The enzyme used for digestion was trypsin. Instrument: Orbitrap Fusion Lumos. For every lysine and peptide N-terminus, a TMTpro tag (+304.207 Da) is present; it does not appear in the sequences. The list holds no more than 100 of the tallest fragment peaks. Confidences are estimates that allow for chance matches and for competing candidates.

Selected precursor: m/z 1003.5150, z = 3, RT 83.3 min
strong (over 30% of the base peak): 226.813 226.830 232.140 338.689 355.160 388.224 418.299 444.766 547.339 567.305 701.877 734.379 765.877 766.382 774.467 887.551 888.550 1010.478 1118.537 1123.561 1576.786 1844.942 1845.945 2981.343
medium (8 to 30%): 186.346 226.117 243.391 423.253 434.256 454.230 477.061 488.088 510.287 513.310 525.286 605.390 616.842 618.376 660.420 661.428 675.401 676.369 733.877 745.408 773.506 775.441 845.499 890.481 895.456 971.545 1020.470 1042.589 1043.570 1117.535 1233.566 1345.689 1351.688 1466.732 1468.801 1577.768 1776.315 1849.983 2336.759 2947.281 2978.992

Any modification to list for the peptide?
No, none.

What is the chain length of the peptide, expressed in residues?
Length: 23 residues.

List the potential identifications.
AHYVLMNVEAPQEVIDELETTFR
How sure: high, 99%

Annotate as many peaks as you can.
y8 1010.478
b4²⁺ 388.224
b3²⁺ 338.689
b7²⁺ 567.305
y13 1576.786
b5²⁺ 444.766
y9 1123.561
internal-PQE 355.160
b6²⁺ 510.287
b4 775.441
internal-PQEV 454.230
y7 895.456
b2 513.310
b8²⁺ 616.842
b3 676.369

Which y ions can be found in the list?
y7, y8, y9 and y13.

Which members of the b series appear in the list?
b2, b3, b4, b5, b6, b7 and b8.

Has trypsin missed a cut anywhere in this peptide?
None present.

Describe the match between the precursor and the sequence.
From the calculated m/z, 1003.5168, an error of -1.8 ppm follows.